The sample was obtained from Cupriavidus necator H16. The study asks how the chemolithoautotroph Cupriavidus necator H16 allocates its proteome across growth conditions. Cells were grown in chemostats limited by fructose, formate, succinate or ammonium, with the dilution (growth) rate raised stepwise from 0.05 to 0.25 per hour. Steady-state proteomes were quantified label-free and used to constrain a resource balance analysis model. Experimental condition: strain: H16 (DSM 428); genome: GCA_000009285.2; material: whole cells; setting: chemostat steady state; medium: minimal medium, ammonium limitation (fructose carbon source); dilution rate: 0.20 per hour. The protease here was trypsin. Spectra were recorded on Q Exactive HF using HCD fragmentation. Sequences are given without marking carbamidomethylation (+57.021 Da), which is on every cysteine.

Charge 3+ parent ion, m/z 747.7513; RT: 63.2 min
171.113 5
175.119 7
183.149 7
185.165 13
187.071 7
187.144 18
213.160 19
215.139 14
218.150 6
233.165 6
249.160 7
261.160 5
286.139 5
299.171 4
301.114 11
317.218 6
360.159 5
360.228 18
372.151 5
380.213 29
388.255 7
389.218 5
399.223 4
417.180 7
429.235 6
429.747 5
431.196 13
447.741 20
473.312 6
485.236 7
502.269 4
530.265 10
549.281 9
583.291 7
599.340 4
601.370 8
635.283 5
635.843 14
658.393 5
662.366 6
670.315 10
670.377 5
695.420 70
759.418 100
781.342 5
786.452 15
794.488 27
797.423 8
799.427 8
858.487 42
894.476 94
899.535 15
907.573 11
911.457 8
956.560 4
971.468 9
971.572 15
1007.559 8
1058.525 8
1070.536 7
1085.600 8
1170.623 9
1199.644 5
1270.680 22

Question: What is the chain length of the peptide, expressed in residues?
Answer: A total of 21 residues.

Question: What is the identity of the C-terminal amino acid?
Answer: R = arginine.

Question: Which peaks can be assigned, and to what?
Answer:
| m/z | ion |
|---|---|
| 171.113 | internal-IG |
| 175.119 | y1 |
| 185.165 | a2 |
| 187.071 | internal-GE |
| 213.160 | b2 |
| 233.165 | internal-LF-CO |
| 261.160 | internal-LF |
| 299.171 | internal-LQG |
| 301.114 | internal-GEN |
| 360.228 | b3 |
| 372.151 | internal-GENA |
| 380.213 | y6(2+) |
| 389.218 | internal-FLQ |
| 429.747 | y7(2+) |
| 473.312 | b4 |
| 549.281 | y4 |
| 601.370 | b5 |
| 658.393 | b6 |
| 662.366 | y5 |
| 695.420 | y6-CH4SO |
| 759.418 | y6 |
| 786.452 | b8 |
| 794.488 | y7-CH4SO |
| 858.487 | y7 |
| 899.535 | b9 |
| 907.573 | y8-CH4SO |
| 956.560 | b10 |
| 971.572 | y8 |
| 1085.600 | b11 |
| 1199.644 | b12 |
| 1270.680 | b13 |

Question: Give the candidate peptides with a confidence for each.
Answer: VLFLQGGAIGENAIVPLNLM[Oxidation]R (very high, 99%)

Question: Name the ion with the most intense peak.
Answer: m/z 759.418 represents y6, namely the last 6 residues (PLNLMR), charge 1+.

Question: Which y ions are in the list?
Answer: y1, y4, y5, y6, y7 and y8.